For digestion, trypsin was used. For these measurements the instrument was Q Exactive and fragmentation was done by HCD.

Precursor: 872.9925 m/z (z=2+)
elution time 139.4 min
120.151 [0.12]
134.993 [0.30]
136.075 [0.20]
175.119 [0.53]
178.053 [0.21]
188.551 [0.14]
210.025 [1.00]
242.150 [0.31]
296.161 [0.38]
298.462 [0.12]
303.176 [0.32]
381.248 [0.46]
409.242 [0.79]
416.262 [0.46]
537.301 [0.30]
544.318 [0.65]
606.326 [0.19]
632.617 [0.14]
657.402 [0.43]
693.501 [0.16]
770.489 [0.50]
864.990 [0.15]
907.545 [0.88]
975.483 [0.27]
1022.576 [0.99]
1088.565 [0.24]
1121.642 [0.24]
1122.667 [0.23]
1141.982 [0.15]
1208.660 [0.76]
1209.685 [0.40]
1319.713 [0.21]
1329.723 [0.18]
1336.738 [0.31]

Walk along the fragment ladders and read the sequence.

A precursor at m/z 872.9925 with charge 2+ means a neutral mass of 1743.970 Da.

For the y series, read from the C-terminus and start from water plus a proton (19.018):
y1 175.119: +156.101 = R
y2 303.176: +128.057 = Q
y3 416.262: +113.086 = L/I
y4 544.318: +128.056 = Q
y5 657.402: +113.084 = L/I
y6 770.489: +113.087 = L/I
y7 907.545: +137.056 = H
y8 1022.576: +115.031 = D
y9 1121.642: +99.066 = V
y10 1208.660: +87.018 = S
y11 1336.738: +128.078 = Q
From the final y ion to the full peptide (MH+): 408.24 = residues not identified by this step

b ladder as read from the N-terminus, with a proton (1.007) as the base:
b? 296.161: +295.154 = residues not identified by this step
b? 409.242: +113.081 = L/I
b? 537.301: +128.059 = Q
b? 975.483: +438.182 = residues not identified by this step
b? 1088.565: +113.082 = L/I
b? 1329.723: +241.158 = a gap that could be L/I + Q
The whole peptide (MH+ - H2O) lies 397.24 above the last b ion, matching residues not identified by this step

From these steps alone: [gap 295.154]LQSVDHLLQLQR. L = Leu or Ile.

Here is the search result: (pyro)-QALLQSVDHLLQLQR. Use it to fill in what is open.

(pyro)-QAL accounts for the 295.154 gap (calc. 295.153).
Peptide mass: 1743.963 Da (calculated).

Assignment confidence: very high, 99%
Ion assignments: y1 at 175.119 | y2 at 303.176 | y3 at 416.262 | y4 at 544.318 | y5 at 657.402 | y6 at 770.489 | y7 at 907.545 | y8 at 1022.576 | y9 at 1121.642 | y10 at 1208.660 | y11 at 1336.738 | b3 at 296.161 | b4 at 409.242 | b5 at 537.301 | b9 at 975.483 | b10 at 1088.565 | b12 at 1329.723 | y11-NH3 at 1319.713 | b6-H2O at 606.326 | a4 at 381.248 | internal LQ at 242.150